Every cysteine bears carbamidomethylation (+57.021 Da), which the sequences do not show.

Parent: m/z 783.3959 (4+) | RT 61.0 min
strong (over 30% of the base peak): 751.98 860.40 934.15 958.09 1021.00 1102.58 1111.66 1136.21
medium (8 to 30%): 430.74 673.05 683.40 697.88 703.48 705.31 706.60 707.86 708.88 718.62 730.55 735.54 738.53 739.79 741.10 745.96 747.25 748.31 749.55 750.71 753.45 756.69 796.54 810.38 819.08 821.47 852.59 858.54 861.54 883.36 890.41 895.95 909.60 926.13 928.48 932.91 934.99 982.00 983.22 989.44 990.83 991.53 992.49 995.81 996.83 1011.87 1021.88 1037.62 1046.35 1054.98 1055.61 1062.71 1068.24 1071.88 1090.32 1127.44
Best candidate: LQNAIVNGVLQNTETTSKETEPDCLEVK
Conf.: very likely
Precursor mass error: +1.4 ppm
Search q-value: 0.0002
Precursor neutral mass: 3129.554 Da
Order taken from the database: L1-N7, Q11-N12, T13-E14, T15-E19, P22-K28
Marked peaks: 860.40 is y7 | 934.15 is y16++ | 1111.66 is y19++ | 1021.00 is b19++ | 1136.21 is b21++ | 1102.58 is y19-H2O++ | 883.36 is y15++ or b17-H2O++ | 861.54 is y7 isotope | 1054.98 is y18++ | 909.60 is b9 | 989.44 is y8 | 810.38 is b8 | 819.08 is y14++ | 753.45 is b7 | 1090.32 is y9 | 1071.88 is b20++

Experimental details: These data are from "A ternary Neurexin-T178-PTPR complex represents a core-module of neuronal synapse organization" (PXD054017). The study covers Mus musculus and Rattus norvegicus. Conditions of this sample: material: brain membrane fraction; treatment: affinity purification with anti-NRX1-3; method: Orbitrap Elite, CID top10. Enzymatic digestion was performed using trypsin. For these spectra the fragmentation method was CID. Fragment masses are of low resolution, good to about 0.5 m/z.